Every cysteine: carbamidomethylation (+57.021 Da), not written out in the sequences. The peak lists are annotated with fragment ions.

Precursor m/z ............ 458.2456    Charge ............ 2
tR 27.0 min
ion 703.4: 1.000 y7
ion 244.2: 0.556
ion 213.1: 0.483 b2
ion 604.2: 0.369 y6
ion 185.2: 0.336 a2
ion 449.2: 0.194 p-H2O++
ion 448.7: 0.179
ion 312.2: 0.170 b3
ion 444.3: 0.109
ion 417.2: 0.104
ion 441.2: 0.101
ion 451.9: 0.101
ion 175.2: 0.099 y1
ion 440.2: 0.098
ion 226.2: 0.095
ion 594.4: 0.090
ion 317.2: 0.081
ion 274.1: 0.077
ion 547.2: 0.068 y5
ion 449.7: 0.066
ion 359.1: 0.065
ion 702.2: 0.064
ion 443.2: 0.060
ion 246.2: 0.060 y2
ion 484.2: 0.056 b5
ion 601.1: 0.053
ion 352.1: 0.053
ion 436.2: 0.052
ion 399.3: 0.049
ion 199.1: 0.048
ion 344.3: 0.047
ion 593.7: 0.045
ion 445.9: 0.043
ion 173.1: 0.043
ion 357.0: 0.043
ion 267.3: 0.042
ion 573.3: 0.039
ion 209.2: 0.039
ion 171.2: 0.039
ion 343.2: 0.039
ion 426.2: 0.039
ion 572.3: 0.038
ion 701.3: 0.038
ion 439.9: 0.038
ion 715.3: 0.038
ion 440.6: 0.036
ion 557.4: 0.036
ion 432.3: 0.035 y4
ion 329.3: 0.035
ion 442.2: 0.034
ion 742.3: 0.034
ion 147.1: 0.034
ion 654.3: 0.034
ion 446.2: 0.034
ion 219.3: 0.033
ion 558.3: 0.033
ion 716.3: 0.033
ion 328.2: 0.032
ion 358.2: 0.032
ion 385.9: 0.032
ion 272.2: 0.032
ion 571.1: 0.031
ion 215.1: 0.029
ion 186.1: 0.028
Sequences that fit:
1) VLVGDGEAR 99%
Mods: none; Monoisotopic mass: 914.4821 Da; Matched intensity: 47%; Bond coverage: 6 of 8

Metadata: The origin of the sample is Prymnesium parvum. The digest was prepared with trypsin. Fragmentation by CID; spectra measured on Orbitrap Fusion. Fragment tolerance: 0.5 m/z.